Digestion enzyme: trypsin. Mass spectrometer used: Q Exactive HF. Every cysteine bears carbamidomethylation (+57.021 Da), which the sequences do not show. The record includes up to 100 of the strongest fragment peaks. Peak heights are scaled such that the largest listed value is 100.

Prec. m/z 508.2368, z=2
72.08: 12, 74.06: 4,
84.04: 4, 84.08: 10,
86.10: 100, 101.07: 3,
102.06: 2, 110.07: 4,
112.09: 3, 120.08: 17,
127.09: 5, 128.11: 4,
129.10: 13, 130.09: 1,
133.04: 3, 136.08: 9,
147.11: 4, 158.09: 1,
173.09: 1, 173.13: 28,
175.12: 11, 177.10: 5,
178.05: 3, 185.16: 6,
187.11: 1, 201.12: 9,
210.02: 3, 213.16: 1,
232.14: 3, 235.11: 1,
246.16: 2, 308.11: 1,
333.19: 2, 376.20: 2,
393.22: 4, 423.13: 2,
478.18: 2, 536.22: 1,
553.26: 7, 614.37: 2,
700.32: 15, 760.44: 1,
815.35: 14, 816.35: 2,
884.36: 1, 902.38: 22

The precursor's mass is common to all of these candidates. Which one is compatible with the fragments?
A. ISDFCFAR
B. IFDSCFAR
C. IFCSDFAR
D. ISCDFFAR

Answer: A, ISDFCFAR. Ion types: b and y; matched: 8 for A, 5 for B, 4 for C and 6 for D.

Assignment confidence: firm
Identified fragments: 86.10 is immonium L/I, 112.09 is immonium R-NH3, 120.08 is immonium F, 133.04 is immonium C(cam), 158.09 is y1-NH3, 173.13 is a2, 175.12 is y1, 201.12 is b2, 246.16 is y2, 308.11 is internal FC, 376.20 is y3-NH3, 393.22 is y3, 423.13 is internal DFC, 536.22 is y4-NH3, 553.26 is y4, 700.32 is y5, 815.35 is y6, 902.38 is y7